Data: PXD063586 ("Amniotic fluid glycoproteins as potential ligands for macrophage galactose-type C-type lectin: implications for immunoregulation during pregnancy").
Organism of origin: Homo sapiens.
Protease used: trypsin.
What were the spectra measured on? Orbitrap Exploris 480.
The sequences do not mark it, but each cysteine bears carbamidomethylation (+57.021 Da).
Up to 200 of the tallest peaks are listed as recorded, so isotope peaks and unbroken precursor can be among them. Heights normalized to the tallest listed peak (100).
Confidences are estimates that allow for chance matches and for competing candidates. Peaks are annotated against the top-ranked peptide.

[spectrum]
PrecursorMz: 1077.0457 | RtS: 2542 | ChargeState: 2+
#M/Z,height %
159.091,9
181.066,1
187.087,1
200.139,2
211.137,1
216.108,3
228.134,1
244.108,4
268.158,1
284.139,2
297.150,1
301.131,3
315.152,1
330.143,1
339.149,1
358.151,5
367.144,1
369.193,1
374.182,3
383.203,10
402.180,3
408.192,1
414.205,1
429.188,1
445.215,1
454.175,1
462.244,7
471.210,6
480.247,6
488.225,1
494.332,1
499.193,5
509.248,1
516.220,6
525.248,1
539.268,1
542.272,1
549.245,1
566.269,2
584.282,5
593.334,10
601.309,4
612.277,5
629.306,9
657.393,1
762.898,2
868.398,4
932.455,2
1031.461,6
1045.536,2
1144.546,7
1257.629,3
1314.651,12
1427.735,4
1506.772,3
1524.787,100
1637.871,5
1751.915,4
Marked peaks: 383.20: y3 | 868.40: y7 | 1031.46: y8 | 1144.55: y9 | 1257.63: y10 | 1314.65: y11 | 1427.74: y12 | 1524.79: y13 | 762.90: y13++ | 1637.87: y14 | 1751.92: y15 | 402.18: b4 | 516.22: b5 | 629.31: b6 | 462.24: y4-H2O | 1506.77: y13-H2O | 499.19: b5-NH3 | 612.28: b6-NH3 | 374.18: a4 | 488.23: a5 | 601.31: a6 | 200.14: int. NI-CO | 228.13: int. NI | 244.11: int. GW | 301.13: int. WN | 358.15: int. GWN | 429.19: int. AGWN | 494.33: int. PIGLL | 657.39: int. PIGLLY | 159.09: Imm-W
Leading candidate: SAGWNIPIGLLYCDLPE[Dehydrated]PR, probability 0.85
Modified residues: dehydration on E17
Calculated mass: 2152.0775 Da
Precursor mass error: -0.3 ppm
Explained intensity: 81%
Bonds covered: 10 of 18
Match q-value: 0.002
Organism: Homo sapiens
Measured neutral mass: 2152.077 Da
Residues the ladder does not order: S1-W4, C13-P16, E17-R19